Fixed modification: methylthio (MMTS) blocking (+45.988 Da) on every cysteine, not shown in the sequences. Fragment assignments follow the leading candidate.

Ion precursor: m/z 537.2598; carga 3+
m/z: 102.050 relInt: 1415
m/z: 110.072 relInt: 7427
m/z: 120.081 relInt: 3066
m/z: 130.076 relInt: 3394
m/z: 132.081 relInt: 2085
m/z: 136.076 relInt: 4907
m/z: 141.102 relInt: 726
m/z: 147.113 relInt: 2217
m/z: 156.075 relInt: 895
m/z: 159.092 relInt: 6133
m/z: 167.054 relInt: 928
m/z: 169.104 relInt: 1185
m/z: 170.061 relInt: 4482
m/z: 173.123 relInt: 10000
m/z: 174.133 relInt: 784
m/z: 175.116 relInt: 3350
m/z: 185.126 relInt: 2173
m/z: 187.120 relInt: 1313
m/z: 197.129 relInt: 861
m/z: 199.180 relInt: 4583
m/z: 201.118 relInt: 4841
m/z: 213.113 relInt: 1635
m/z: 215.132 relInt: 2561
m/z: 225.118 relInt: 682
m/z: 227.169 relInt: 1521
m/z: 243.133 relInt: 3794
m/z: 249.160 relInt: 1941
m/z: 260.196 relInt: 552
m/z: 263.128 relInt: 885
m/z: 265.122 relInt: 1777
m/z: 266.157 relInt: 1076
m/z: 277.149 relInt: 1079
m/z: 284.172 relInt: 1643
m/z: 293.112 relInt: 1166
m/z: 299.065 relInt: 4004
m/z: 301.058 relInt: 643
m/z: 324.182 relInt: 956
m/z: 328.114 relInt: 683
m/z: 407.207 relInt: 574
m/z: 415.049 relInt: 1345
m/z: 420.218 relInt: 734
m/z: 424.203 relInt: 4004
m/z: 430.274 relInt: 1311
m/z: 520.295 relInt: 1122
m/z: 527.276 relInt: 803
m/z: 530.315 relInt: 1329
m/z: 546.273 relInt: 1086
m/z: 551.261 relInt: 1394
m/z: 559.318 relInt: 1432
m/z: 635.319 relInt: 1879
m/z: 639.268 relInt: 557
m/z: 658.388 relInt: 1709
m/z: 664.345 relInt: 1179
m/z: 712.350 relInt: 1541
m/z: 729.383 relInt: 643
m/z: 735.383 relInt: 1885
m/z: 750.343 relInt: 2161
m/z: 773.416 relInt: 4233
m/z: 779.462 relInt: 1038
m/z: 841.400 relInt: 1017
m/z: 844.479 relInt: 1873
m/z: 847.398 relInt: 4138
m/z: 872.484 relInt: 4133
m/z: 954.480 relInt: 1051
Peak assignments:
147.113 y1 +K
284.172 y2 +H
527.276 y4 +GW
712.350 y6 +NA
841.400 y7 +E
954.480 y8 +L
546.273 y9++ +H
639.268 b5-NH3
110.072 immonium H
120.081 immonium F
159.092 immonium W
Peptide call: WANFHLENAGWHK
Est. probability: 0.99
Molecular formula: C76H100N22O18
Theoretical neutral mass: 1608.7586 Da
Intensity explained: 19%
Backbone bonds with an ion: 7 of 12

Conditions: The sample originates from Gallus gallus. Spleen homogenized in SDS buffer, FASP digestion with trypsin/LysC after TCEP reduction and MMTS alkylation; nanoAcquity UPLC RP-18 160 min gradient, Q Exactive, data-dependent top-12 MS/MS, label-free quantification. Conditions of this sample: strain: specific-pathogen-free White Leghorn; material: spleen; time: 4 days post-infection. The digesting enzyme was trypsin. Mass spectrometer: Q Exactive.